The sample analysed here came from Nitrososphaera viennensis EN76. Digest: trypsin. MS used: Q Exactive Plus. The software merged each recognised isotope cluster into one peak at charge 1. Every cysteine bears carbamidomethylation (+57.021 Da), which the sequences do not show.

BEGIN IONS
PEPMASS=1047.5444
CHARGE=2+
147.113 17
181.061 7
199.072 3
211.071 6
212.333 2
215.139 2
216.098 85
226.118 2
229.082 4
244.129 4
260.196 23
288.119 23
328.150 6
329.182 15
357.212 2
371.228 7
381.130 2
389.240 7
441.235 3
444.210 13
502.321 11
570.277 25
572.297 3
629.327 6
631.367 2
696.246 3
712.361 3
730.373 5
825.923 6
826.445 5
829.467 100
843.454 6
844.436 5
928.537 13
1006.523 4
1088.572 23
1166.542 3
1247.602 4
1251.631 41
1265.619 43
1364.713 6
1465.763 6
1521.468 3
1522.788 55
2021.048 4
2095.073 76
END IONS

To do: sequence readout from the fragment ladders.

Precursor record: m/z 1047.5444 | charge 2+ | neutral mass 2093.074 Da.

y ladder, starting at 19.018 for water plus a proton, read from the C-terminus:
y1 147.113: +128.095 = K
y2 260.196: +113.083 = L/I
y3 389.240: +129.044 = E
y4 502.321: +113.081 = L/I
y5 631.367: +129.046 = E
y7 829.467: +198.100 = a mass that would fit P + T
y8 928.537: +99.070 = V
y9 1088.572: +160.035 = C(+57.02)
y10 1251.631: +163.059 = Y
y11 1364.713: +113.082 = L/I
y12 1465.763: +101.050 = T
y13 1522.788: +57.025 = G
Final y -> MH+: 571.29 = an unread stretch

With a proton (1.007) as the starting point, the b ladder from the N-terminus reads:
b2 216.098: +215.091 = a mass that would fit N + T, or Q + S
b3 329.182: +113.084 = L/I
b4 444.210: +115.028 = D
b5 572.297: +128.087 = K
b6 629.327: +57.030 = G
b7 730.373: +101.046 = T
b8 843.454: +113.081 = L/I
b9 1006.523: +163.069 = Y
b10 1166.542: +160.019 = C(+57.02)
b11 1265.619: +99.077 = V

What the steps support is <215.091>LDKGTLYCV<198.100>ELELK; they leave the rest open. Any L could be I.

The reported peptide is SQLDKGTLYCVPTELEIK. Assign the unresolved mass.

SQ accounts for the 215.091 gap (calc. 215.091).
PT accounts for the 198.100 gap (calc. 198.100).
The peptide's calculated mass is 2093.071 Da.

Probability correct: 0.99
Peak identities: 147.113 [y1] | 260.196 [y2] | 389.240 [y3] | 502.321 [y4] | 631.367 [y5] | 829.467 [y7] | 928.537 [y8] | 1088.572 [y9] | 1251.631 [y10] | 1364.713 [y11] | 1465.763 [y12] | 1522.788 [y13] | 216.098 [b2] | 329.182 [b3] | 444.210 [b4] | 572.297 [b5] | 629.327 [b6] | 730.373 [b7] | 843.454 [b8] | 1006.523 [b9] | 1166.542 [b10] | 1265.619 [b11] | 371.228 [y3-H2O] | 199.072 [b2-NH3] | 712.361 [b7-H2O] | 1247.602 [b11-H2O] | 215.139 [internal TL] | 244.129 [internal DK] | 328.150 [internal PTE] | 357.212 [internal LDK] | 441.235 [internal PTEL] | 570.277 [internal PTELE]